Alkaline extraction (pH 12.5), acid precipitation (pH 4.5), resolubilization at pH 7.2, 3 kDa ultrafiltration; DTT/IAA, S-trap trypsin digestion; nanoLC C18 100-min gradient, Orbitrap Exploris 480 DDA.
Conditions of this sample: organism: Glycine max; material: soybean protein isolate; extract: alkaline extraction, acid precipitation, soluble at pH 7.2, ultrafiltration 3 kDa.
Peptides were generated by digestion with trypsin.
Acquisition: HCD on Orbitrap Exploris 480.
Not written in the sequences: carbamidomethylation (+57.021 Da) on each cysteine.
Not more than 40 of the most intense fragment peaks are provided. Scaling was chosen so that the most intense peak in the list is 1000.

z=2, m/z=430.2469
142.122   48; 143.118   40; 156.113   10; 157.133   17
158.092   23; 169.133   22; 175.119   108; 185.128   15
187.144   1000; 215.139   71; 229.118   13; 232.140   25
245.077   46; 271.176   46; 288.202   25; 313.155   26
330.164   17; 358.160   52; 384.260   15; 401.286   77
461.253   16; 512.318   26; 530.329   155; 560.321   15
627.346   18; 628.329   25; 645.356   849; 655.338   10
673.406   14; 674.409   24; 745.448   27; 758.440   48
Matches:
  TIDELLR (confidence 60%)
  TIDQ[Deamidated]LLR (confidence 25%)
Ion assignments, assuming the first:
158.092: y1-17
175.119: y1
187.144: a2
215.139: b2
229.118: int. ID
245.077: int. DE
271.176: y2-17
288.202: y2
330.164: b3
358.160: int. IDE
384.260: y3-17
401.286: y3
512.318: y4-18
530.329: y4
627.346: y5-18
628.329: y5-17
645.356: y5
758.440: y6